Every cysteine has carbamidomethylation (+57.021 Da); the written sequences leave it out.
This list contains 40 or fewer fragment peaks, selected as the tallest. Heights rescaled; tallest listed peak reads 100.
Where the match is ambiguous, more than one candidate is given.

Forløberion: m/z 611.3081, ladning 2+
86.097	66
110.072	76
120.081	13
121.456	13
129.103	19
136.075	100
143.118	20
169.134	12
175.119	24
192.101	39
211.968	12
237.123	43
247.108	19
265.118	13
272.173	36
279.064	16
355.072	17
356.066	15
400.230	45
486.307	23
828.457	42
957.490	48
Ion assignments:
ion	m/z
y1 +R	175.12
y2 +P	272.17
y4 +TL	486.31
y7 +DQV	828.46
y8 +E	957.49
b2 +YT	265.12
b2-H2O	247.11
a2	237.12
imm(L/I)	86.10
imm(Y)	136.08
Putative peptide: YTEDQVTLPR
Posterior probability: 0.99
Lower-ranked matches: none in contention
Chemical formula: C53H84N14O19; Explained intensity: 58%; Backbone bonds with an ion: 5 of 9; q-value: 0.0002; Residues the ladder does not order: Y1-T2, D4-V6, T7-L8

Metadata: The biological material was derived from Microbacterium sp. The sample: strain: HG3. The protease used was trypsin. Note that the instrument was Q Exactive HF.